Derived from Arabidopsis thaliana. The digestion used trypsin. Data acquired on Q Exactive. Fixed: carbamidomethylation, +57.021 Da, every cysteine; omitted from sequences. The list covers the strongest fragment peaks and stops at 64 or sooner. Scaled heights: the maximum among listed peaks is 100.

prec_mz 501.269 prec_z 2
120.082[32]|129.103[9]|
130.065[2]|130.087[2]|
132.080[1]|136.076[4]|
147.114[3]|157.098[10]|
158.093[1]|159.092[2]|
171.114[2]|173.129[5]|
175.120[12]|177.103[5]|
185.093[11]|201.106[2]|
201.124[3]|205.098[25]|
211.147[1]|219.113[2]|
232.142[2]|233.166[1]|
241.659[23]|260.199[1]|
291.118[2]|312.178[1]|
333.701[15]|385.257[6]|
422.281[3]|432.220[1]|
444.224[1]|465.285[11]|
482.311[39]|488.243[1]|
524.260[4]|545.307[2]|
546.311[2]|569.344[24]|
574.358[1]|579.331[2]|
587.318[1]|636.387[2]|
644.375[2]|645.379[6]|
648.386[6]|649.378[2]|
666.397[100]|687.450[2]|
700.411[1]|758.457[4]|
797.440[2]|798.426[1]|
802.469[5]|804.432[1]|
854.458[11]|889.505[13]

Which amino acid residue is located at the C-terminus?
Arginine, written R.

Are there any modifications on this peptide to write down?
No, none.

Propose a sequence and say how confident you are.
1. FGMPSPPLR - 99%

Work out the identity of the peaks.
F immonium = 120.08, internal PS-CO = 157.10, y1-NH3+ = 158.09, y1+ = 175.12, a2+ = 177.10, internal PS = 185.09, b2+ = 205.10, internal PL = 211.15, y4++ = 241.66, y6++ = 333.70, y3+ = 385.26, y4-NH3+ = 465.29, y4+ = 482.31, y5+ = 569.34, y6-H2O+ = 648.39, y6+ = 666.40, y7+ = 797.44, y8+ = 854.46

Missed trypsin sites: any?
Count: 0.